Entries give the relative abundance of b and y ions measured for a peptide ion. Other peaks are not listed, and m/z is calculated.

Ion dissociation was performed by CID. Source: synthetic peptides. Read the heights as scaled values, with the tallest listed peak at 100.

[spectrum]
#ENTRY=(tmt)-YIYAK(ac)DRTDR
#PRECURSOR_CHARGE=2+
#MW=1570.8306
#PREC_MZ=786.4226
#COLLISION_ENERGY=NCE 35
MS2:
x 393.234 height 5 assignment b1
x 416.717 height 2 assignment y6++
x 506.318 height 6 assignment b2
x 513.279 height 2 assignment b6++
x 547.295 height 9 assignment y4
x 590.309 height 1 assignment y9++
x 662.322 height 1 assignment y5
x 669.381 height 5 assignment b3
x 699.367 height 100 assignment b9++
x 740.418 height 6 assignment b4
x 832.427 height 1 assignment y6
x 903.464 height 3 assignment y7
x 910.524 height 4 assignment b5
x 1025.551 height 56 assignment b6
x 1066.528 height 2 assignment y8
x 1179.612 height 1 assignment y9
x 1181.652 height 2 assignment b7
x 1397.726 height 46 assignment b9

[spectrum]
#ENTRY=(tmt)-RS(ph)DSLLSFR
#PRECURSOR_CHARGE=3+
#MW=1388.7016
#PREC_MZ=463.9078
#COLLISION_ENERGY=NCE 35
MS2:
x 175.119 height 7 assignment y1
x 193.639 height 4 assignment b1++
x 261.655 height 2 assignment y4++
x 277.138 height 20 assignment b2++
x 322.187 height 3 assignment y2
x 334.652 height 100 assignment b3++
x 378.168 height 27 assignment b4++
x 386.271 height 6 assignment b1
x 409.219 height 21 assignment y3
x 419.227 height 8 assignment y7++
x 434.710 height 9 assignment b5++
x 491.252 height 15 assignment b6++
x 522.303 height 47 assignment y4
x 534.768 height 2 assignment b7++
x 608.302 height 10 assignment b8++
x 635.388 height 33 assignment y5
x 668.297 height 9 assignment b3
x 722.420 height 49 assignment y6
x 837.446 height 7 assignment y7

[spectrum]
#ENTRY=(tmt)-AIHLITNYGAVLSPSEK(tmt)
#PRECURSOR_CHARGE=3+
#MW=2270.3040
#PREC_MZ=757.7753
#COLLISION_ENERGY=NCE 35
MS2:
x 345.205 height 2 assignment y4++
x 376.276 height 3 assignment y1
x 388.721 height 2 assignment y5++
x 414.291 height 1 assignment b2
x 439.787 height 1 assignment b6++
x 496.808 height 3 assignment b7++
x 505.318 height 2 assignment y2
x 578.340 height 9 assignment b8++
x 592.350 height 3 assignment y3
x 606.851 height 12 assignment b9++
x 642.369 height 34 assignment b10++
x 689.403 height 61 assignment y4
x 691.903 height 100 assignment b11++
x 776.435 height 52 assignment y5
x 777.518 height 20 assignment b5
x 791.961 height 54 assignment b13++
x 878.566 height 1 assignment b6
x 884.004 height 1 assignment b15++
x 889.519 height 26 assignment y6
x 948.525 height 2 assignment b16++
x 988.588 height 6 assignment y7
x 992.609 height 2 assignment b7
x 1059.625 height 1 assignment y8
x 1116.646 height 3 assignment y9

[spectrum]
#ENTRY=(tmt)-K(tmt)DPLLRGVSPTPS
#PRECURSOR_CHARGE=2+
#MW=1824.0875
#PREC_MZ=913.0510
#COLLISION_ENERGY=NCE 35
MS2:
x 587.304 height 9 assignment y6
x 591.392 height 2 assignment b6++
x 669.437 height 4 assignment b8++
x 702.455 height 90 assignment b2
x 712.953 height 5 assignment b9++
x 761.479 height 1 assignment b10++
x 800.426 height 2 assignment y8
x 812.003 height 8 assignment b11++
x 860.530 height 7 assignment b12++
x 1025.676 height 2 assignment b5
x 1123.647 height 100 assignment y11
x 1181.777 height 1 assignment b6
x 1238.798 height 5 assignment b7
x 1337.867 height 2 assignment b8
x 1424.899 height 1 assignment b9

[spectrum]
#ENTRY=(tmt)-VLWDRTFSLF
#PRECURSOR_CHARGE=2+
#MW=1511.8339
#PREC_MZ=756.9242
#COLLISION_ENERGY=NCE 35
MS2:
x 279.170 height 2 assignment y2
x 329.239 height 20 assignment b1
x 442.323 height 21 assignment b2
x 443.227 height 4 assignment y7++
x 450.269 height 8 assignment b5++
x 500.793 height 3 assignment b6++
x 513.271 height 4 assignment y4
x 536.267 height 5 assignment y8++
x 574.327 height 6 assignment b7++
x 592.809 height 12 assignment y9++
x 614.318 height 3 assignment y5
x 617.843 height 26 assignment b8++
x 628.402 height 14 assignment b3
x 674.385 height 100 assignment b9++
x 743.429 height 37 assignment b4
x 770.420 height 48 assignment y6
x 885.446 height 20 assignment y7
x 899.530 height 2 assignment b5
x 1071.526 height 25 assignment y8
x 1184.610 height 25 assignment y9
x 1234.678 height 2 assignment b8
x 1347.762 height 1 assignment b9

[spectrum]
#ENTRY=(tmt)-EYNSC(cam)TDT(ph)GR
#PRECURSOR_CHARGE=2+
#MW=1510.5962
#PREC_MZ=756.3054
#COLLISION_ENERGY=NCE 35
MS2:
x 232.140 height 37 assignment y2
x 315.118 height 37 assignment y5++
x 359.213 height 17 assignment b1
x 395.133 height 4 assignment y6++
x 413.154 height 18 assignment y3
x 495.671 height 2 assignment y8++
x 522.276 height 10 assignment b2
x 528.181 height 4 assignment y4
x 629.229 height 15 assignment y5
x 636.319 height 36 assignment b3
x 723.351 height 69 assignment b4
x 789.260 height 3 assignment y6
x 876.292 height 5 assignment y7
x 883.382 height 17 assignment b5
x 984.429 height 10 assignment b6
x 990.335 height 4 assignment y8
x 1099.456 height 100 assignment b7
x 1153.398 height 12 assignment y9
x 1280.470 height 4 assignment b8
x 1337.492 height 3 assignment b9

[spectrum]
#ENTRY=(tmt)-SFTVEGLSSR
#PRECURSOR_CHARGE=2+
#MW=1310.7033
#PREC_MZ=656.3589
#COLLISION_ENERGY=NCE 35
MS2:
x 262.151 height 2 assignment y2
x 317.202 height 18 assignment b1
x 349.183 height 4 assignment y3
x 462.267 height 2 assignment y4
x 464.271 height 15 assignment b2
x 519.289 height 100 assignment y5
x 565.318 height 33 assignment b3
x 648.331 height 10 assignment y6
x 664.387 height 25 assignment b4
x 747.400 height 17 assignment y7
x 793.429 height 83 assignment b5
x 848.447 height 29 assignment y8
x 850.451 height 46 assignment b6
x 963.535 height 31 assignment b7
x 995.516 height 28 assignment y9
x 1050.567 height 14 assignment b8
x 1137.599 height 9 assignment b9

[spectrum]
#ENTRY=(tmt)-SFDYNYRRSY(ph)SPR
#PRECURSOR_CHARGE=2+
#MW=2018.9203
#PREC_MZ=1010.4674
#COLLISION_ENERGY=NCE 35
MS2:
x 317.202 height 2 assignment b1
x 359.204 height 1 assignment y3
x 464.271 height 3 assignment b2
x 579.298 height 86 assignment b3
x 582.769 height 1 assignment y8++
x 588.288 height 1 assignment b7++
x 602.233 height 3 assignment y4
x 666.338 height 3 assignment b8++
x 689.265 height 11 assignment y5
x 709.854 height 3 assignment b9++
x 721.322 height 80 assignment y10++
x 742.361 height 2 assignment b4
x 778.836 height 7 assignment y11++
x 831.369 height 2 assignment b10++
x 845.367 height 9 assignment y6
x 852.370 height 8 assignment y12++
x 856.404 height 11 assignment b5
x 874.885 height 25 assignment b11++
x 923.412 height 44 assignment b12++
x 1001.468 height 100 assignment y7
x 1019.467 height 3 assignment b6
x 1164.531 height 6 assignment y8
x 1175.568 height 13 assignment b7
x 1278.574 height 2 assignment y9
x 1331.669 height 10 assignment b8
x 1418.701 height 1 assignment b9
x 1441.637 height 43 assignment y10
x 1661.731 height 2 assignment b10
x 1748.763 height 3 assignment b11
x 1845.816 height 3 assignment b12

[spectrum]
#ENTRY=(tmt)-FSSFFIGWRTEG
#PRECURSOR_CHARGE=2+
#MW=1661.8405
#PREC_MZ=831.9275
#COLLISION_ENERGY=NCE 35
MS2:
x 306.130 height 1 assignment y3
x 377.239 height 16 assignment b1
x 462.231 height 6 assignment y4
x 464.271 height 13 assignment b2
x 551.303 height 15 assignment b3
x 600.296 height 3 assignment y10++
x 643.812 height 6 assignment y11++
x 648.310 height 10 assignment y5
x 679.366 height 53 assignment b9++
x 698.371 height 28 assignment b4
x 705.331 height 38 assignment y6
x 729.890 height 12 assignment b10++
x 794.411 height 100 assignment b11++
x 818.416 height 16 assignment y7
x 845.440 height 48 assignment b5
x 958.524 height 50 assignment b6
x 965.484 height 18 assignment y8
x 1015.545 height 33 assignment b7
x 1112.552 height 14 assignment y9
x 1199.584 height 22 assignment y10
x 1201.624 height 11 assignment b8
x 1286.616 height 42 assignment y11

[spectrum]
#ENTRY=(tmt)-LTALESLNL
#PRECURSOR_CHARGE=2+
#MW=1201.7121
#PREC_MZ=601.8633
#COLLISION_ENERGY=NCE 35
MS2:
x 246.145 height 38 assignment y2
x 343.254 height 3 assignment b1
x 359.229 height 3 assignment y3
x 444.302 height 7 assignment b2
x 446.261 height 14 assignment y4
x 515.339 height 9 assignment b3
x 575.304 height 9 assignment y5
x 628.423 height 31 assignment b4
x 688.388 height 2 assignment y6
x 757.466 height 71 assignment b5
x 759.425 height 2 assignment y7
x 844.498 height 47 assignment b6
x 957.582 height 100 assignment b7
x 1071.625 height 5 assignment b8

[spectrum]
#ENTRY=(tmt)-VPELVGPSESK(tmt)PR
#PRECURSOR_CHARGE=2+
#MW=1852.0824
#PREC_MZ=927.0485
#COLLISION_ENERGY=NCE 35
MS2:
x 329.239 height 30 assignment b1
x 543.809 height 3 assignment y8++
x 555.334 height 14 assignment b3
x 593.343 height 2 assignment y9++
x 629.430 height 1 assignment y3
x 649.885 height 10 assignment y10++
x 668.418 height 17 assignment b4
x 714.406 height 1 assignment y11++
x 716.462 height 19 assignment y4
x 762.933 height 86 assignment y12++
x 767.486 height 22 assignment b5
x 791.466 height 2 assignment b11++
x 824.508 height 9 assignment b6
x 839.993 height 2 assignment b12++
x 845.504 height 2 assignment y5
x 1029.589 height 16 assignment y7
x 1086.610 height 50 assignment y8
x 1137.635 height 8 assignment b9
x 1185.679 height 16 assignment y9
x 1298.763 height 13 assignment y10
x 1427.806 height 1 assignment y11
x 1524.858 height 100 assignment y12
x 1581.925 height 2 assignment b11

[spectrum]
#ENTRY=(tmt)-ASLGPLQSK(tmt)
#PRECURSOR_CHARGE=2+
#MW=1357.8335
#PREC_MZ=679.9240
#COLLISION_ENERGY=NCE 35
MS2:
x 301.207 height 22 assignment b1
x 376.276 height 18 assignment y1
x 388.239 height 41 assignment b2
x 401.255 height 2 assignment y5++
x 429.766 height 2 assignment y6++
x 463.308 height 38 assignment y2
x 501.323 height 44 assignment b3
x 529.824 height 6 assignment y8++
x 558.345 height 51 assignment b4
x 591.366 height 21 assignment y3
x 655.398 height 7 assignment b5
x 704.450 height 6 assignment y4
x 768.482 height 15 assignment b6
x 801.503 height 62 assignment y5
x 858.525 height 100 assignment y6
x 896.540 height 29 assignment b7
x 971.609 height 30 assignment y7
x 983.572 height 12 assignment b8
x 1058.641 height 55 assignment y8